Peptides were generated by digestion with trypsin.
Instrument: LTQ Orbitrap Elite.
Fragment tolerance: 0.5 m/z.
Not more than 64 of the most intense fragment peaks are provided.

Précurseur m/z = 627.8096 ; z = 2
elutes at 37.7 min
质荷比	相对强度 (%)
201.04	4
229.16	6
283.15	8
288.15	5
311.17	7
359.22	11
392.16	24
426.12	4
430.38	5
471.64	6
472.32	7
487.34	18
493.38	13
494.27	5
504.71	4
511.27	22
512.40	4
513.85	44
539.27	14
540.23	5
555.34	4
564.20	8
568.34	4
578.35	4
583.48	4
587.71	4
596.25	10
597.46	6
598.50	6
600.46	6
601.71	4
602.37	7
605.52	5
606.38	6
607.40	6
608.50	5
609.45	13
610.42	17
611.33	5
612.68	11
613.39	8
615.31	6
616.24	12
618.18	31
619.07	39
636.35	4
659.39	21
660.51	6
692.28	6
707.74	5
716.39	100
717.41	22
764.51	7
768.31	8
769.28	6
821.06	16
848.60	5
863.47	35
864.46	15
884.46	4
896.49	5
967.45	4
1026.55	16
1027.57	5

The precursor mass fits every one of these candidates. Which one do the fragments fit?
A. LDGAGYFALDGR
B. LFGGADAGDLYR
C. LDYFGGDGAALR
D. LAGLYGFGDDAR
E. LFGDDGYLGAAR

Option C, LDYFGGDGAALR. Match counts for b and y ions: 3 for A, 0 for B, 17 for C, 0 for D and 4 for E.

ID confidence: 0.99
Ions assigned: 229.16 b2; 288.15 y2; 359.22 y3; 392.16 b3; 430.38 y4; 487.34 y5; 511.27 a4; 513.85 y10++; 539.27 b4; 540.23 b4 13C; 568.34 a5; 578.35 b5-H2O; 596.25 b5; 602.37 y6; 619.07 prec-H2O++; 659.39 y7; 660.51 y7 13C; 716.39 y8; 717.41 y8 13C; 768.31 b7; 863.47 y9; 864.46 y9 13C; 896.49 b9; 967.45 b10; 1026.55 y10; 1027.57 y10 13C